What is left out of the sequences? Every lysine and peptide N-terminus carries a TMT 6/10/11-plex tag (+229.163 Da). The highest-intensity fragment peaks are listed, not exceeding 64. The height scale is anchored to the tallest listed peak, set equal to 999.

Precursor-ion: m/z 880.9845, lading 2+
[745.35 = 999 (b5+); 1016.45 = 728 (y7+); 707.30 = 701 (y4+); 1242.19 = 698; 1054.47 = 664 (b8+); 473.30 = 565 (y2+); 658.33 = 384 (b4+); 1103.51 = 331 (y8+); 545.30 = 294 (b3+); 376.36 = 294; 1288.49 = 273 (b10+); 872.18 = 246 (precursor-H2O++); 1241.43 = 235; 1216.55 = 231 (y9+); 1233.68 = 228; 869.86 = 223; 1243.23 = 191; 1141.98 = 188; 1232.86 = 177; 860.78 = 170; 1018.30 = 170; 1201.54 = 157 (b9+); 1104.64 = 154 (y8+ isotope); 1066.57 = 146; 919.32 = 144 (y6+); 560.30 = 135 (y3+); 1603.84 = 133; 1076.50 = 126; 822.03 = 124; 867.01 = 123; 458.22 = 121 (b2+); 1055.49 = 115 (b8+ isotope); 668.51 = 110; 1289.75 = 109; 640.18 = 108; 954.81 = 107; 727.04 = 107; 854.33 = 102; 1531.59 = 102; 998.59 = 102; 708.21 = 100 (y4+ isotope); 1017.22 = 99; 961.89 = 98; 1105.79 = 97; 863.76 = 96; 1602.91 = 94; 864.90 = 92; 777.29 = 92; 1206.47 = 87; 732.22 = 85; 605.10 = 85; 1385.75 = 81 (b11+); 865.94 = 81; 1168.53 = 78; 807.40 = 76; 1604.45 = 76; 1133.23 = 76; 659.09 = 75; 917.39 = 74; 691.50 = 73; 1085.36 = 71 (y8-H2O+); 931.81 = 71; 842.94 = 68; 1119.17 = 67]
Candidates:
1. PMSISPPDFSPK - very high, 99%
Modified residues: only the fixed ones; Precursor mass error: -2.3 ppm; Residues whose order the peaks leave open: P1-M2, P7-D8

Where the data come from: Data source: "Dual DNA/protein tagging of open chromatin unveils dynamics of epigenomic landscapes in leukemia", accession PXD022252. The specimen is from Homo sapiens. Sample conditions: material: nuclear lysate; extract: streptavidin enrichment of biotin-tagged chromatin proteins. Proteolytic enzyme: trypsin. MS2 spectra: CID, acquired on LTQ Orbitrap. Fragment tolerance: 0.5 m/z.